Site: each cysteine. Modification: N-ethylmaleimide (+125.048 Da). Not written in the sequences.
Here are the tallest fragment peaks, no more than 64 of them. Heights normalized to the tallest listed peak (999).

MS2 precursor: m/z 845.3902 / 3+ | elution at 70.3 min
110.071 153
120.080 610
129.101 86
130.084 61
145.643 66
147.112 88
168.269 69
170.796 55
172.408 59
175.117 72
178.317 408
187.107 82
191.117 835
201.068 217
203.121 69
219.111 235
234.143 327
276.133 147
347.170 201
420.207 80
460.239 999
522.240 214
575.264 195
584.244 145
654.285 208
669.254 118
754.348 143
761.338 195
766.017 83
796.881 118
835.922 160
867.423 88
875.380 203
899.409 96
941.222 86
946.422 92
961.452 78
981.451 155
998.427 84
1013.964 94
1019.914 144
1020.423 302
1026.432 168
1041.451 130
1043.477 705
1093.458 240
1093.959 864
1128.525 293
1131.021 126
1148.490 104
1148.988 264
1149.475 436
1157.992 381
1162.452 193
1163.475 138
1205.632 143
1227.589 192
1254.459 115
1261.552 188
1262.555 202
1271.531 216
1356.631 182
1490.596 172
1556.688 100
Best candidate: SVSPHFGDDVHEVFNFETSVER (confidence 99%)
Chemical formula: C112H160N30O38 | Calculated mass: 2533.1510 Da | Matched intensity: 19% | Cleavages seen: 11 of 21 | Order not shown by the fragments: S1-V2, P4-H5, F6-D9, F16-E21
Assigned peaks:
110.071 153 imm(H)
120.080 610 imm(F)
129.101 86 ?
130.084 61 ?
145.643 66 ?
147.112 88 ?
168.269 69 ?
170.796 55 ?
172.408 59 ?
175.117 72 y1
178.317 408 ?
187.107 82 b2
191.117 835 ?
201.068 217 ?
203.121 69 ?
219.111 235 ?
234.143 327 ?
276.133 147 ?
347.170 201 ?
420.207 80 ?
460.239 999 ?
522.240 214 ?
575.264 195 ?
584.244 145 ?
654.285 208 b12++
669.254 118 ?
754.348 143 ?
761.338 195 ?
766.017 83 ?
796.881 118 y13++
835.922 160 ?
867.423 88 y7
875.380 203 ?
899.409 96 b16-NH3++
941.222 86 ?
946.422 92 ?
961.452 78 ?
981.451 155 y8
998.427 84 ?
1013.964 94 y17++
1019.914 144 ?
1020.423 302 ?
1026.432 168 ?
1041.451 130 b10
1043.477 705 ?
1093.458 240 ?
1093.959 864 ?
1128.525 293 y9
1131.021 126 y19++
1148.490 104 ?
1148.988 264 ?
1149.475 436 ?
1157.992 381 ?
1162.452 193 ?
1163.475 138 ?
1205.632 143 ?
1227.589 192 y10
1254.459 115 ?
1261.552 188 ?
1262.555 202 ?
1271.531 216 ?
1356.631 182 y11
1490.596 172 ?
1556.688 100 ?

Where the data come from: Organisms in this study: Yarrowia lipolytica and Rhodotorula toruloides. Conditions of this sample: strain: IFO0880; material: cells; method: label-free data-dependent acquisition, Orbitrap Fusion Lumos. Peptides were produced with trypsin as the protease. Fragmentation technique: HCD.